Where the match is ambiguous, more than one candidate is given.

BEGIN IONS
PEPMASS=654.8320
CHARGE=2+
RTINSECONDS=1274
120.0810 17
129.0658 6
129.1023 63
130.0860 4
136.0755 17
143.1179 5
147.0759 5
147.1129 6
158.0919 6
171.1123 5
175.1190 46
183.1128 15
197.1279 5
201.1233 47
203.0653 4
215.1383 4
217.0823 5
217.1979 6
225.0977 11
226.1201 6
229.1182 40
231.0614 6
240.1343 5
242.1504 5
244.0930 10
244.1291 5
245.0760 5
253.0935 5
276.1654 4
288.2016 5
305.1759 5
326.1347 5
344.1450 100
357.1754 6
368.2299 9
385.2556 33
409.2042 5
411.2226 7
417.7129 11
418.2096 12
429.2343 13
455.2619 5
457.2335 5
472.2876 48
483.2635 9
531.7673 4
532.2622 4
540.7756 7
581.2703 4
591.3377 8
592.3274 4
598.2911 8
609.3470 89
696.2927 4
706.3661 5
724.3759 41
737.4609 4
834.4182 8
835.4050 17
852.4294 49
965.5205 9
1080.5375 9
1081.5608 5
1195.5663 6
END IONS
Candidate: LDDIQDHSPLR
Estimated probability: 0.99
PTMs: none
Error: +1.9 ppm
Explained intensity: 77%
Precursor neutral mass: 1307.649 Da
Termini: one end was not made by the enzyme
Residues the ladder does not order: none
Fragment matches: 158.0919 y1-NH3; 175.1190 y1; 201.1233 a2; 203.0653 internal DD-CO; 225.0977 internal HS; 229.1182 b2; 231.0614 internal DD; 242.1504 internal IQ; 244.0930 internal QD; 253.0935 internal DH; 288.2016 y2; 305.1759 y5²⁺; 326.1347 b3-H2O; 344.1450 b3; 357.1754 internal DIQ; 368.2299 y3-NH3; 385.2556 y3; 417.7129 y7-H2O²⁺; 418.2096 y7-NH3²⁺; 429.2343 a4; 455.2619 y4-NH3; 457.2335 b4; 472.2876 y4; 483.2635 y8²⁺; 531.7673 y9-H2O²⁺; 532.2622 y9-NH3²⁺; 540.7756 y9²⁺; 591.3377 y5-H2O; 592.3274 y5-NH3; 598.2911 y10²⁺; 609.3470 y5; 706.3661 y6-H2O; 724.3759 y6; 834.4182 y7-H2O; 835.4050 y7-NH3; 852.4294 y7; 965.5205 y8; 1080.5375 y9; 1195.5663 y10

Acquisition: Recorded for this sample: organism: Alternaria alternata; material: resting conidia. The protease here was trypsin. Note that the instrument was Q Exactive.